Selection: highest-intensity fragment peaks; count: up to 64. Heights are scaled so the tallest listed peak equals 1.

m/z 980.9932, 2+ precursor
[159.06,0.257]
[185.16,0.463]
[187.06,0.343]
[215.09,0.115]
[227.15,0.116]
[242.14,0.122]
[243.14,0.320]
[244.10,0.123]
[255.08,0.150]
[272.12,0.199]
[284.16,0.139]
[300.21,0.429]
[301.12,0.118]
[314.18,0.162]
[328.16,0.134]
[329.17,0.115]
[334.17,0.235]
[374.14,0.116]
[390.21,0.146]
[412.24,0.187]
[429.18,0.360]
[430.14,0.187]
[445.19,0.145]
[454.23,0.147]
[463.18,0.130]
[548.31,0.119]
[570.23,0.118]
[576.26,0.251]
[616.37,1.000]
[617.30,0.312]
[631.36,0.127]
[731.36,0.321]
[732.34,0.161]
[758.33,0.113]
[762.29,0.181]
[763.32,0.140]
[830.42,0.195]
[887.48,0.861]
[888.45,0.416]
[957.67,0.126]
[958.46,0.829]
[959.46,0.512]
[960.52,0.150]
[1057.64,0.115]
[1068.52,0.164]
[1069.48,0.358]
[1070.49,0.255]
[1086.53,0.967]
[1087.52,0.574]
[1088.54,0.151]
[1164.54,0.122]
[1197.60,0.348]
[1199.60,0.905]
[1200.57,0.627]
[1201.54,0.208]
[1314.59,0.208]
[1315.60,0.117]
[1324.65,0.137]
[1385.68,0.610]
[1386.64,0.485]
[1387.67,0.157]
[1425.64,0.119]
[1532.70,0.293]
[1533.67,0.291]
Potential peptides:
1. DALEFWLQAGVDGFQVR(+10.01) (secure, 99%)
PTMs: a heavy SILAC label on R17
Chemical formula: C84[13C]6H131N19[15N]4O26
Theoretical neutral mass: 1959.9718 Da
Mass error: +0.0 ppm
Backbone bonds with an ion: 14 of 16
From protein: Amino acid transporter heavy chain SLC3A2 (SLC3A2, P08195)
Taxon: Homo sapiens
Observed mass: 1959.972 Da
Peak annotations: 616.37: y5 | 1086.53: y10 | 1199.60: y11 | 887.48: y8 | 958.46: y9 | 1200.57: y11 13C | 1385.68: y12 | 1087.52: y10 13C | 959.46: y9 13C | 1386.64: y12 13C | 185.16: y1 | 300.21: b3 | 888.45: y8 13C | 429.18: b4 | 1069.48: y10-NH3 | 187.06: b2 | 731.36: y6 | 617.30: y5 13C | 1532.70: y13 or b14-NH3 | 1070.49: y10-NH3 13C | 576.26: b5 | 272.12: a3 | 830.42: y7 | 412.24: y3 | 762.29: b6 | 1068.52: y10-H2O | 732.34: y6 13C | 284.16: y2 | 548.31: a5

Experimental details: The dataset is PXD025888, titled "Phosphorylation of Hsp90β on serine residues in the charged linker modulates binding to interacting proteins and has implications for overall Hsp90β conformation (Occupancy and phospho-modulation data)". This sample is of Homo sapiens origin. Measurements were performed with Orbitrap Fusion as the instrument. Fragments were measured at unit resolution, so match them within 0.5 m/z.